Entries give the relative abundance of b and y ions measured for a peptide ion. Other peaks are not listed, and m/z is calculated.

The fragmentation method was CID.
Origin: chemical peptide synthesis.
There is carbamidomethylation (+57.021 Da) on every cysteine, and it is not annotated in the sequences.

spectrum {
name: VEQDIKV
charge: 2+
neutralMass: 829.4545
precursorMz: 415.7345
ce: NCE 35
229.118|61% = b2, 246.181|16% = y2, 301.679|10% = y5++, 357.177|58% = b3, 359.265|46% = y3, 366.200|22% = y6++, 472.204|31% = b4, 474.292|14% = y4, 585.288|50% = b5, 602.351|100% = y5,
713.383|24% = b6, 731.393|16% = y6
}

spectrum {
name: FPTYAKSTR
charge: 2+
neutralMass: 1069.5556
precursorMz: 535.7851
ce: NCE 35
175.119|8% = y1, 245.128|7% = b2, 246.150|3% = y4++, 276.167|3% = y2, 281.669|2% = y5++, 346.176|7% = b3, 354.689|2% = b6++, 363.199|25% = y3, 398.205|1% = b7++, 413.725|44% = y7++,
448.729|2% = b8++, 462.251|100% = y8++, 491.294|31% = y4, 509.239|18% = b4, 562.331|38% = y5, 580.277|5% = b5, 708.372|6% = b6, 725.394|43% = y6, 795.404|1% = b7, 826.442|52% = y7,
896.451|5% = b8, 923.495|5% = y8
}

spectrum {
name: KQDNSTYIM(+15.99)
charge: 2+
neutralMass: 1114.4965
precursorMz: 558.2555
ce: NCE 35
166.053|20% = y1, 257.161|2% = b2, 279.137|37% = y2, 372.188|4% = b3, 419.190|2% = b7++, 442.201|16% = y3, 475.733|4% = b8++, 486.231|6% = b4, 543.248|8% = y4, 573.263|5% = b5,
630.280|6% = y5, 674.310|16% = b6, 744.323|2% = y6, 837.374|50% = b7, 859.350|4% = y7, 950.458|100% = b8
}

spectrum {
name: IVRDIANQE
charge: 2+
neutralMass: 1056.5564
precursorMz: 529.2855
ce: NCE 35
213.160|8% = b2, 242.648|11% = b4++, 276.119|25% = y2, 369.261|22% = b3, 390.162|33% = y3, 391.730|14% = b7++, 455.759|100% = b8++, 461.199|22% = y4, 472.743|6% = y8++, 484.288|8% = b4,
574.283|6% = y5, 597.372|53% = b5, 668.409|72% = b6, 689.310|11% = y6, 782.452|61% = b7, 845.411|22% = y7, 910.510|39% = b8
}

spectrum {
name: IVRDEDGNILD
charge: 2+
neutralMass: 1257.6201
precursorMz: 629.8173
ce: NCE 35
247.129|19% = y2, 360.213|2% = y3, 369.261|5% = b3, 450.215|5% = b8++, 484.288|4% = b4, 506.757|77% = b9++, 531.277|3% = y5, 563.299|100% = b10++, 573.275|1% = y10++, 613.330|6% = b5,
728.357|4% = b6, 785.379|1% = b7, 890.374|4% = y8, 899.422|13% = b8, 1012.506|86% = b9, 1046.475|4% = y9
}

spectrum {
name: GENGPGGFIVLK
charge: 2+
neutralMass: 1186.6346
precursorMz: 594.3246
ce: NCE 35
187.071|4% = b2, 260.197|22% = y2, 301.114|6% = b3, 358.136|24% = b4, 359.265|26% = y3, 415.760|14% = y8++, 444.271|4% = y9++, 472.349|16% = y4, 501.293|100% = y10++, 512.210|2% = b6,
565.814|20% = y11++, 619.418|10% = y5, 676.439|20% = y6, 716.300|2% = b8, 733.461|6% = y7, 829.384|8% = b9, 830.513|92% = y8, 887.535|48% = y9, 928.452|18% = b10, 1001.578|16% = y10,
1041.536|26% = b11
}

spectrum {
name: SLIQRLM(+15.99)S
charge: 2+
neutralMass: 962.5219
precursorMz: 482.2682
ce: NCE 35
201.123|31% = b2, 253.085|11% = y2, 299.687|1% = b5++, 314.207|100% = b3, 325.668|2% = y5++, 366.169|17% = y3, 382.210|88% = y6++, 429.747|71% = b7++, 438.752|4% = y7++, 442.266|7% = b4,
522.270|16% = y4, 598.367|14% = b5, 650.329|46% = y5, 711.451|26% = b6, 763.413|48% = y6, 858.487|1% = b7
}

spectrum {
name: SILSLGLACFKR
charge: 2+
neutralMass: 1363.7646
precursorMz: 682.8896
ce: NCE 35
201.123|5% = b2, 303.214|2% = y2, 314.207|4% = b3, 401.239|7% = b4, 426.231|6% = y7++, 450.282|9% = y3, 482.773|10% = y8++, 514.324|2% = b5, 526.289|31% = y9++, 571.345|3% = b6,
582.832|77% = y10++, 610.313|21% = y4, 639.374|6% = y11++, 755.466|2% = b8, 794.434|21% = y6, 851.456|100% = y7, 915.497|1% = b9, 964.540|23% = y8, 1051.572|31% = y9, 1164.656|13% = y10,
1190.660|1% = b11
}

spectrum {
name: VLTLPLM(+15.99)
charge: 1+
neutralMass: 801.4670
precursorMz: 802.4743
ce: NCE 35
279.137|4% = y2, 376.190|100% = y3, 427.292|1% = b4, 489.274|9% = y4, 524.344|2% = b5, 590.322|7% = y5, 637.428|5% = b6
}

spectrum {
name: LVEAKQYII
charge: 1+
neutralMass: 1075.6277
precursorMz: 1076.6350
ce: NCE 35
342.202|2% = b3, 413.239|5% = b4, 541.334|8% = b5, 664.403|4% = y5, 669.393|19% = b6, 735.440|5% = y6, 832.456|32% = b7, 864.483|6% = y7, 945.540|100% = b8, 963.551|2% = y8
}

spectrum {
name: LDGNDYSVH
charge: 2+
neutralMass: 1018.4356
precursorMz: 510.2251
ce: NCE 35
156.077|18% = y1, 229.118|26% = b2, 253.124|1% = y4++, 255.145|5% = y2, 286.140|3% = b3, 310.637|1% = y5++, 342.177|34% = y3, 396.170|4% = y7++, 400.183|11% = b4, 453.683|6% = y8++,
505.241|10% = y4, 515.210|1% = b5, 620.267|24% = y5, 678.273|7% = b6, 734.310|10% = y6, 791.332|100% = y7, 864.373|5% = b8, 906.359|26% = y8
}

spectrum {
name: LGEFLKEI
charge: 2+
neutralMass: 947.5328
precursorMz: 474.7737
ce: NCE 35
171.113|35% = b2, 261.145|14% = y2, 300.155|41% = b3, 325.200|1% = y5++, 389.239|78% = y3, 389.721|13% = y6++, 409.226|41% = b7++, 418.232|9% = y7++, 447.224|36% = b4, 502.324|53% = y4,
560.308|38% = b5, 649.392|88% = y5, 688.403|25% = b6, 778.435|54% = y6, 817.445|100% = b7, 835.456|49% = y7
}

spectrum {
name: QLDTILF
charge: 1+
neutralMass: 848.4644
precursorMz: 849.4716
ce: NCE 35
242.150|1% = b2, 357.177|8% = b3, 392.254|1% = y3, 458.225|8% = b4, 493.302|1% = y4, 571.309|53% = b5, 608.329|1% = y5, 684.393|100% = b6
}